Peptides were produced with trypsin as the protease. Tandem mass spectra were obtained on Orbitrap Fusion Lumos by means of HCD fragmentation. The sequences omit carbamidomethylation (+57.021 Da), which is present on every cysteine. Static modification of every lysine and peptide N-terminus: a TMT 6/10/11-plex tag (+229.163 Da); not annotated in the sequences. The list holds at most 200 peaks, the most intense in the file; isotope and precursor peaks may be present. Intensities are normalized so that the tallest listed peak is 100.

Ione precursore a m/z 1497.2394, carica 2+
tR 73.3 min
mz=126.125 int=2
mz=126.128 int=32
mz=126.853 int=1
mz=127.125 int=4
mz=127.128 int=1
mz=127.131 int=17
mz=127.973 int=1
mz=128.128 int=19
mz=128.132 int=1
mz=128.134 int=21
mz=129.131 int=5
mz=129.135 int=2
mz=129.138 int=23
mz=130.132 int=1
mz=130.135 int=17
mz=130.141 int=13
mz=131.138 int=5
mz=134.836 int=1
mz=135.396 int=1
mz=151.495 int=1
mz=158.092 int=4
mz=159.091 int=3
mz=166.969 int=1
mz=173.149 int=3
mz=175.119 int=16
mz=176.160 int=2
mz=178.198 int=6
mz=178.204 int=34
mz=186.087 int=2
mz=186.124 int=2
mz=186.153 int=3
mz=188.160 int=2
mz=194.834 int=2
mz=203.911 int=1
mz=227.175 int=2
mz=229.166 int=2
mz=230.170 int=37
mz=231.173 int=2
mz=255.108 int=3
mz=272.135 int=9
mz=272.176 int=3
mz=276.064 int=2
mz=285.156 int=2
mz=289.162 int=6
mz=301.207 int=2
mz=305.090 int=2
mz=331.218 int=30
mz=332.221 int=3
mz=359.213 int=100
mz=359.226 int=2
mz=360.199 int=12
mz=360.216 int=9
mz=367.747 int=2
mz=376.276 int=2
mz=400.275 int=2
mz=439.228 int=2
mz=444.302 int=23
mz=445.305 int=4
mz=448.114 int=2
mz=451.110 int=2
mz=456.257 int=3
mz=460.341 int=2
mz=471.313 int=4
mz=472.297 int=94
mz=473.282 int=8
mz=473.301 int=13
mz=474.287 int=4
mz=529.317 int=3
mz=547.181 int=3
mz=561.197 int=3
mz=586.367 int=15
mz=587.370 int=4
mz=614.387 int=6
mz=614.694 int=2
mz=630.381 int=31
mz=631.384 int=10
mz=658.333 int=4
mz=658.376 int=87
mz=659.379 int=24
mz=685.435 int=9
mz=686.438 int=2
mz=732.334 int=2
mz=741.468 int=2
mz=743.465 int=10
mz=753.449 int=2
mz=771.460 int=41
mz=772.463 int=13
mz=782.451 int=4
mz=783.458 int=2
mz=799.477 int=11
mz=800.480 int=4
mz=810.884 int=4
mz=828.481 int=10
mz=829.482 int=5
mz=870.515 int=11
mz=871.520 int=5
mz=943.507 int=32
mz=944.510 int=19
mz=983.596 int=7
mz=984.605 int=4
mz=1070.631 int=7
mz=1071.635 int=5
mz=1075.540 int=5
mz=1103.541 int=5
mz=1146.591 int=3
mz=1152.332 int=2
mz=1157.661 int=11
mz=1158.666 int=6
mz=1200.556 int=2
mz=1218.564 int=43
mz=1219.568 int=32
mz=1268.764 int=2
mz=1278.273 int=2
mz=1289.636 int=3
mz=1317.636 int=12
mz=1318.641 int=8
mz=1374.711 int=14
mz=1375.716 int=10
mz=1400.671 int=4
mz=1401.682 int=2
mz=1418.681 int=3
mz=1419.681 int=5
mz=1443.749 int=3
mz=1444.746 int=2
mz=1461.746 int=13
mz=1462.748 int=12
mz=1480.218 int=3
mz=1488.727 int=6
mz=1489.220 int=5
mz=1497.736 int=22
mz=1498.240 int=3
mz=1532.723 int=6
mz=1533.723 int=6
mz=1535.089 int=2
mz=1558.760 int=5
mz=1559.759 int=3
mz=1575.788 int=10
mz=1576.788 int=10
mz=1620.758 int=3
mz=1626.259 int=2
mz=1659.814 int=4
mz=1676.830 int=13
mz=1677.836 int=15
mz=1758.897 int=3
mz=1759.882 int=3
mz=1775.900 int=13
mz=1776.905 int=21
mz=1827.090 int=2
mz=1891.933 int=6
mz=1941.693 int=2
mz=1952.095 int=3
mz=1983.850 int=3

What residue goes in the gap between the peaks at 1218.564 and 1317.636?
The gap equals 99.072 and corresponds to valine (V), which has a residue mass of 99.068.

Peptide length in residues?
It has 25 residues.

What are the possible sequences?
ELWLGDCDVTNSGCSSLANVLLANR, 0.99

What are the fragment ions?
126.13 reporter, 126.13 reporter, 127.13 reporter, 127.13 reporter, 127.13 reporter, 128.13 reporter, 128.13 reporter, 128.13 reporter, 129.13 reporter, 129.14 reporter, 129.14 reporter, 130.13 reporter, 130.14 reporter, 130.14 reporter, 131.14 reporter, 158.09 y1-NH3, 159.09 W immonium, 175.12 y1, 186.09 internal AN, 227.18 internal LL, 230.17 whole tag, 231.17 whole tag 13C, 272.14 y2-NH3, 276.06 internal DC, 285.16 internal ANV, 289.16 y2, 305.09 internal SGC, 331.22 a1, 332.22 a1 13C, 359.21 b1, 360.20 y3, 360.22 b1 13C, 444.30 a2, 445.31 a2 13C, 448.11 internal GDCD, 456.26 y4-NH3, 472.30 b2, 473.28 y4, 473.30 b2 13C, 474.29 y4 13C, 586.37 y5, 587.37 y5 13C, 630.38 a3, 631.38 a3 13C, 658.38 b3, 659.38 b3 13C, 685.44 y6, 686.44 y6 13C, 743.47 a4, 753.45 b4-H2O, 771.46 b4, 772.46 b4 13C, 782.45 y7-NH3, 783.46 y7-NH3 13C, 799.48 y7, 800.48 a5, 828.48 b5, 829.48 b5 13C, 870.52 y8, 871.52 y8 13C, 943.51 b6, 944.51 b6 13C, 983.60 y9, 984.61 y9 13C, 1070.63 y10, 1071.64 y10 13C, 1075.54 a7, 1103.54 b7, 1157.66 y11, 1158.67 y11 13C, 1200.56 b8-H2O, 1218.56 b8, 1219.57 b8 13C, 1289.64 a9, 1317.64 b9, 1318.64 b9 13C, 1374.71 y13, 1375.72 y13 13C, 1400.67 b10-H2O, 1401.68 b10-H2O 13C, 1418.68 b10, 1419.68 b10 13C, 1461.75 y14, 1462.75 y14 13C, 1488.73 prec-NH3^2, 1489.22 prec-NH3^2 13C, 1532.72 b11, 1533.72 b11 13C, 1558.76 y15-NH3, 1559.76 y15-NH3 13C, 1575.79 y15, 1576.79 y15 13C, 1659.81 y16-NH3, 1676.83 y16, 1677.84 y16 13C, 1775.90 y17, 1776.91 y17 13C

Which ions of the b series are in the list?
b1, b2, b3, b4, b5, b6, b7, b8, b9, b10 and b11.

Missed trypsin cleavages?
Missed cleavages: none.

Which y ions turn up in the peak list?
y1, y2, y3, y4, y5, y6, y7, y8, y9, y10, y11, y13, y14, y15, y16 and y17.